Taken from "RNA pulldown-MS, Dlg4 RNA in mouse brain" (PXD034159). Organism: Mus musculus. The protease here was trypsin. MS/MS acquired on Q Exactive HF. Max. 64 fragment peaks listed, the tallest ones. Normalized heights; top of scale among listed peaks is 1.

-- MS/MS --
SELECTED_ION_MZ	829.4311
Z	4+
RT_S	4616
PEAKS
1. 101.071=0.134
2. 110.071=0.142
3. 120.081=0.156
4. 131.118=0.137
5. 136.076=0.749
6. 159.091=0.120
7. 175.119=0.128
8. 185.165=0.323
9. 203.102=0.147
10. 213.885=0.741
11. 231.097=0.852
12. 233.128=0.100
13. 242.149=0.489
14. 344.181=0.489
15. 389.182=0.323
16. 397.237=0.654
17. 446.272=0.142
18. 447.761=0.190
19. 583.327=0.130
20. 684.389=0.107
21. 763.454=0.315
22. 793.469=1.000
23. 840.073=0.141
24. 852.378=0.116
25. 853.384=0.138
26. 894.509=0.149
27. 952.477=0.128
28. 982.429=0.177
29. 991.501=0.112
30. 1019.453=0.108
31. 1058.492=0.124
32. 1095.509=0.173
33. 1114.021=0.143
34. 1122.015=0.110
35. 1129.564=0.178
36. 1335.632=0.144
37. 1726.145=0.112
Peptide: TEIVQLLLQHM[+15.9949]AHPDAATTNGYTPLHISAR
Est. probability: 90%
Alternatives: none
Mods: oxidation on M11; Chemical formula: C145H232N42O45S; Monoisotopic mass: 3313.6877 Da; Precursor mass error: +2.3 ppm; Bond coverage: 10 of 29; Source protein: Ankyrin-2 (Ank2, Q8C8R3); Residues: 510-539; Measured neutral mass: 3313.695 Da; Order taken from the database: T1-E2, V4-L6, L8-G21, P24-L25, I27-A29
What each peak is: y7 = 793.469, b2 = 231.097, imm Y = 136.076, y7++ = 397.237, b3 = 344.181, internal-QL = 242.149, y8++ = 447.761, b21++ = 1129.564, y8 = 894.509, a2 = 203.102, imm H = 110.071, y4 = 446.272, y23+++ = 840.073, imm Q = 101.071, y5 = 583.327, y1 = 175.119, y18-H2O++ = 952.477, b6 = 684.389